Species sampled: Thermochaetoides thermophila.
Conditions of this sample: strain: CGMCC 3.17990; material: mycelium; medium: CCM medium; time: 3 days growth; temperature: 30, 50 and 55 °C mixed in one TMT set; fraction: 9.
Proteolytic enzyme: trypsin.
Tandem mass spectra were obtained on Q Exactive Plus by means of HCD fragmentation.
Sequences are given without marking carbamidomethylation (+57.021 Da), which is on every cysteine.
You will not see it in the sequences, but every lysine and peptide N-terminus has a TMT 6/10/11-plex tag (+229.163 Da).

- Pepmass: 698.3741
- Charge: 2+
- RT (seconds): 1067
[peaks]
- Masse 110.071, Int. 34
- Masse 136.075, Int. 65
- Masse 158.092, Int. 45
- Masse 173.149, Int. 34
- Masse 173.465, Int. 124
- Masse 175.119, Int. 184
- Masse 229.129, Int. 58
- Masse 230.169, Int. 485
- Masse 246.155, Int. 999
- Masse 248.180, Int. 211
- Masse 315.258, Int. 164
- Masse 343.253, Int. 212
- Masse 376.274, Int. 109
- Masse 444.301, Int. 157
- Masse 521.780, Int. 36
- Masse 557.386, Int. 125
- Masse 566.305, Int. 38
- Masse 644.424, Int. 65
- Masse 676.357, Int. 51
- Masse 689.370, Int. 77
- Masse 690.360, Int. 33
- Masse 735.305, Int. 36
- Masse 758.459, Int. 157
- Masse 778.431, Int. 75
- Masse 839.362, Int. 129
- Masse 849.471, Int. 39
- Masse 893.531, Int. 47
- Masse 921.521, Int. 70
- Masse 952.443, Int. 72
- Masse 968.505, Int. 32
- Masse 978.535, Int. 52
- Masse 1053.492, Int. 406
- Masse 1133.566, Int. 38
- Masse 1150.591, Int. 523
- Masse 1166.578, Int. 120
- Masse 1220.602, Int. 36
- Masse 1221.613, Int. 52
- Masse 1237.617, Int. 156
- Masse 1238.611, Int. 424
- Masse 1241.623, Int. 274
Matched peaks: imm(Y) (136.075), y1-NH3 (158.092), y1 (175.119), y2-NH3 (229.129), intact tag (230.169), y2 (246.155), a1 (315.258), b1 (343.253), b2 (444.301), b3 (557.386), p-H2O²⁺ (689.370), y7-NH3 (735.305), b5 (758.459), y8 (839.362), a6 (893.531), b6 (921.521), y9 (952.443), b7 (978.535), y10 (1053.492), b9-NH3 (1133.566), b9 (1150.591)
Call: ITISNYGGDAR [firm]
Modifications: only the fixed ones
Elemental formula: C57[13C]4H99N16[15N]O20
Calculated monoisotopic mass: 1394.7357 Da
Matched intensity: 68%
Cleavages seen: 8 of 10
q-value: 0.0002
Source protein: BRCT domain-containing protein (CTHT_0043720, G0S8X0)
Species: Chaetomium thermophilum
Stretches of unproven order: S4-N5, G8-D9